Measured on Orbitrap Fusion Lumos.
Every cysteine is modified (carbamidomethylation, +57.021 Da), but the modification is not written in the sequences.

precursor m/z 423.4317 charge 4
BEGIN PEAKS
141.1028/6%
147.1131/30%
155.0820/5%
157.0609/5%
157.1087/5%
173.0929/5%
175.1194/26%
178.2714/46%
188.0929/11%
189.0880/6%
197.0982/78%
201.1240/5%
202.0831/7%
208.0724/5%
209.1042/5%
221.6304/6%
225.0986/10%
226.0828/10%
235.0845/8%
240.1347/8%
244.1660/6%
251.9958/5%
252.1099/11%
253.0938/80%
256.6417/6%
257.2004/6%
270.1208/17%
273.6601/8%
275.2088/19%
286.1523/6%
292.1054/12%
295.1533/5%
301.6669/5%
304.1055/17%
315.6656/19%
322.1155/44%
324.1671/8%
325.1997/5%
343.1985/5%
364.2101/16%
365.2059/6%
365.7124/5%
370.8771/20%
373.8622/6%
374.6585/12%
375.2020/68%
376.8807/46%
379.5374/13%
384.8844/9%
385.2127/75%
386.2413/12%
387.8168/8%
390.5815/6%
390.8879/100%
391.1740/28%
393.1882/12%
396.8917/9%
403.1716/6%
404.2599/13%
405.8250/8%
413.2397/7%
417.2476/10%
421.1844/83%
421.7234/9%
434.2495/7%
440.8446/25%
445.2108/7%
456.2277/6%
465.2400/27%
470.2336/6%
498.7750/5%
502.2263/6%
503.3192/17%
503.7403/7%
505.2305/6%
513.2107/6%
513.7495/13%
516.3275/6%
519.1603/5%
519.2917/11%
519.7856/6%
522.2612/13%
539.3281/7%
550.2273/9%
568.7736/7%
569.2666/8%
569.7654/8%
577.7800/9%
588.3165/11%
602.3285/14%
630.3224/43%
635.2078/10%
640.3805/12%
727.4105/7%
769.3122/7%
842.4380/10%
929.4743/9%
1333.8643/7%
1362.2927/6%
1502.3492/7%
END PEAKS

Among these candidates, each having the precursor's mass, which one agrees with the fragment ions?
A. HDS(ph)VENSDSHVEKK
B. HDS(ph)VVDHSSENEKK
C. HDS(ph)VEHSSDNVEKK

HDS(ph)VENSDSHVEKK (A).

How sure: secure, 98%
Peak labels:
* 147.1131 = y1
* 275.2088 = y2
* 503.3192 = y4
* 640.3805 = y5
* 727.4105 = y6
* 364.2101 = y6^2
* 842.4380 = y7
* 421.7234 = y7^2
* 929.4743 = y8
* 465.2400 = y8^2
* 522.2612 = y9^2
* 253.0938 = b2
* 519.1603 = b4
* 257.2004 = y2-18
* 386.2413 = y3-18
* 513.7495 = y9-17^2
* 577.7800 = y10-18^2
* 235.0845 = b2-18
* 322.1155 = b3-98
* 421.1844 = b4-98
* 550.2273 = b5-98
* 225.0986 = a2
* 324.1671 = int SHV